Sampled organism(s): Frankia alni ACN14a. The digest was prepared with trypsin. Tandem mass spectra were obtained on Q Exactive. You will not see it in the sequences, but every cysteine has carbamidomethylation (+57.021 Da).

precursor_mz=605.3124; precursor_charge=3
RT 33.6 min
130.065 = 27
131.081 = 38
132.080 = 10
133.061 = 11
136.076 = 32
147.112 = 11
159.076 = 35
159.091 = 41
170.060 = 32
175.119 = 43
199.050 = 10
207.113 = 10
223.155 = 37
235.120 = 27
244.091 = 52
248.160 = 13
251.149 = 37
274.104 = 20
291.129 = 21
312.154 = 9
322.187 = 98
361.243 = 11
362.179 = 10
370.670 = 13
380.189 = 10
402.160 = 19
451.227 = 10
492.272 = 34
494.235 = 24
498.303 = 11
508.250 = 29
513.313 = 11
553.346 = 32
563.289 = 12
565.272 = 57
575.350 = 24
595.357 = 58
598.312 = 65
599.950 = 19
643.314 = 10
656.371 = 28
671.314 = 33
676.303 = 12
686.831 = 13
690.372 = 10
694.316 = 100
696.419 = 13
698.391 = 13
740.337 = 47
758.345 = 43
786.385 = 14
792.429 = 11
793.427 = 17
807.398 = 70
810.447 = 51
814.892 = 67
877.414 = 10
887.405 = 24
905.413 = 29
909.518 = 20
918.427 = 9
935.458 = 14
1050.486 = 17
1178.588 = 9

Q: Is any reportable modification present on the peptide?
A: No, none to report.

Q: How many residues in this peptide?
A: It has 16 residues.

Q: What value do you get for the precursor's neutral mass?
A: Neutral mass: 1812.915 Da; formula: (m/z − 1.00728) × 3.

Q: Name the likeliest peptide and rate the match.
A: HIEAGYSFVNTPHITK, 99%

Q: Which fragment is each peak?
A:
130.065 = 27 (?)
131.081 = 38 (?)
132.080 = 10 (?)
133.061 = 11 (?)
136.076 = 32 (immonium Y)
147.112 = 11 (y1)
159.076 = 35 (?)
159.091 = 41 (?)
170.060 = 32 (?)
175.119 = 43 (?)
199.050 = 10 (?)
207.113 = 10 (?)
223.155 = 37 (a2)
235.120 = 27 (?)
244.091 = 52 (?)
248.160 = 13 (y2)
251.149 = 37 (b2)
274.104 = 20 (?)
291.129 = 21 (?)
312.154 = 9 (?)
322.187 = 98 (?)
361.243 = 11 (y3)
362.179 = 10 (b3-H2O)
370.670 = 13 (b7-H2O++)
380.189 = 10 (b3)
402.160 = 19 (?)
451.227 = 10 (b4)
492.272 = 34 (?)
494.235 = 24 (?)
498.303 = 11 (y4)
508.250 = 29 (b5)
513.313 = 11 (?)
553.346 = 32 (?)
563.289 = 12 (?)
565.272 = 57 (?)
575.350 = 24 (?)
595.357 = 58 (y5)
598.312 = 65 (?)
599.950 = 19 (?)
643.314 = 10 (?)
656.371 = 28 (?)
671.314 = 33 (b6)
676.303 = 12 (?)
686.831 = 13 (?)
690.372 = 10 (?)
694.316 = 100 (?)
696.419 = 13 (?)
698.391 = 13 (?)
740.337 = 47 (b7-H2O)
758.345 = 43 (b7)
786.385 = 14 (?)
792.429 = 11 (y7-H2O)
793.427 = 17 (?)
807.398 = 70 (?)
810.447 = 51 (y7)
814.892 = 67 (?)
877.414 = 10 (a8)
887.405 = 24 (b8-H2O)
905.413 = 29 (b8)
909.518 = 20 (y8)
918.427 = 9 (?)
935.458 = 14 (?)
1050.486 = 17 (?)
1178.588 = 9 (?)

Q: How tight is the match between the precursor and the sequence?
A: Calculated m/z: 605.3126; error: -0.3 ppm.

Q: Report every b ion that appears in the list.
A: b2, b3, b4, b5, b6, b7 and b8.

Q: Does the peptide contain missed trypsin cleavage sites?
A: No, none.

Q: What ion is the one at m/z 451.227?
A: m/z 451.227 corresponds to b4, i.e. the first 4 residues (HIEA), charge 1+.